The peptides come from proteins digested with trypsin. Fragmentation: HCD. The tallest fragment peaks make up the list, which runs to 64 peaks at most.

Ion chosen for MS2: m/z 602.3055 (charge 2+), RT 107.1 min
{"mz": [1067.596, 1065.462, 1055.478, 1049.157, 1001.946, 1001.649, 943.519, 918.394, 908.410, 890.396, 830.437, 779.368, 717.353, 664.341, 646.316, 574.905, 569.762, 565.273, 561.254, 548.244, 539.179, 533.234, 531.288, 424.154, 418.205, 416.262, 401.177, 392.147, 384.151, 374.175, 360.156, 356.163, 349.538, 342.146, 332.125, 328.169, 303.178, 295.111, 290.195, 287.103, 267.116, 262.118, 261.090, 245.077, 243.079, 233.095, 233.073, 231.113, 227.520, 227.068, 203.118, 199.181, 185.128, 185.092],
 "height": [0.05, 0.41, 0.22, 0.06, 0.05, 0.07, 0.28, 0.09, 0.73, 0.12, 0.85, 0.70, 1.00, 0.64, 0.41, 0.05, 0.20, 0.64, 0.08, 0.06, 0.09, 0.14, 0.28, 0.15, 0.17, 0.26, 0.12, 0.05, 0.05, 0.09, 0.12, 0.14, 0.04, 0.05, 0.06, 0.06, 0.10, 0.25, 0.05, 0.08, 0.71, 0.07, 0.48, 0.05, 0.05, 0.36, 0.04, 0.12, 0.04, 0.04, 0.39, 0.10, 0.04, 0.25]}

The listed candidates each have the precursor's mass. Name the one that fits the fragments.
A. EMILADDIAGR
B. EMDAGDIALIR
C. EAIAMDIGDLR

Option A.

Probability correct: 0.99
Ions assigned: 233.095 a2 | 243.079 b2-H2O | 261.090 b2 | 303.178 y3 | 356.163 b3-H2O | 374.175 b3 | 416.262 y4 | 531.288 y5 | 646.316 y6 | 717.353 y7 | 830.437 y8 | 943.519 y9
Probable co-eluting peptide: M[+15.9949]FEDVFNER (2+, m/z 601.76): 295.111 b2 | 418.205 y3 | 424.154 b3 | 539.179 b4 | 565.273 y4 | 664.341 y5 | 779.368 y6 | 908.410 y7 | 1055.478 y8